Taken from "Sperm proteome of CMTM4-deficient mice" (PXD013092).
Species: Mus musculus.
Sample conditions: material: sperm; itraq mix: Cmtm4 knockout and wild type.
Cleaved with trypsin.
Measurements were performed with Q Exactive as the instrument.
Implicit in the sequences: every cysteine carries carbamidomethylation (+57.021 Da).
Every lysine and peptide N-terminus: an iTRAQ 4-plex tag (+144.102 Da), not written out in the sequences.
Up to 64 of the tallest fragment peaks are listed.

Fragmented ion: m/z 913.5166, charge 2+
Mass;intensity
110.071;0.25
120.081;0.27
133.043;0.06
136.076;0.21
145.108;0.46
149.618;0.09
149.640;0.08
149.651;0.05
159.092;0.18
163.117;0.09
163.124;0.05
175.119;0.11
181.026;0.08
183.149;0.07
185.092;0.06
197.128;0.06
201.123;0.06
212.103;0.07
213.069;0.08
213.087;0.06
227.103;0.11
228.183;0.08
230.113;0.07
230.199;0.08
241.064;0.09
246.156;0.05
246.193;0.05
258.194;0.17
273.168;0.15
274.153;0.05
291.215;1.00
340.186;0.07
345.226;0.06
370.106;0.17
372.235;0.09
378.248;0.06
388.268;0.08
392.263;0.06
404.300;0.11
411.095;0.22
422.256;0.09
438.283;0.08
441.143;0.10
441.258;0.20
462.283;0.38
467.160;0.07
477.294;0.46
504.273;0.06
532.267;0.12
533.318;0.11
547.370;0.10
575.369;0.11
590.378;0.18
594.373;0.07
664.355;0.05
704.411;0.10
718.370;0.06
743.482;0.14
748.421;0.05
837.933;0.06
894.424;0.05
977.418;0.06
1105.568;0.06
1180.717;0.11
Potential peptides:
- LFGIESSSGTILWK (confidence 99%)
Formula: C80[13C]6H136N18[15N]2O23 | Monoisotopic mass: 1825.0229 Da | Precursor mass error: -2.3 ppm | Intensity explained: 44% | Bond coverage: 7 of 13 | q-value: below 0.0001 | Protein: ER membrane protein complex subunit 1 (Emc1, Q8C7X2) | Location: 549-562 | Organism: Mus musculus | Residues the ladder does not order: F2-G3, S6-I11
Peak annotations: 291.215 y1+ +K, 477.294 y2+ +W, 590.378 y3+ +L, 258.194 b1+ +L, 462.283 b3+ +FG, 575.369 b4+ +I, 704.411 b5+ +E, 1105.568 b10-H2O+, 230.199 a1+, 547.370 a4+, 120.081 imm F, 159.092 imm W, 145.108 cleaved tag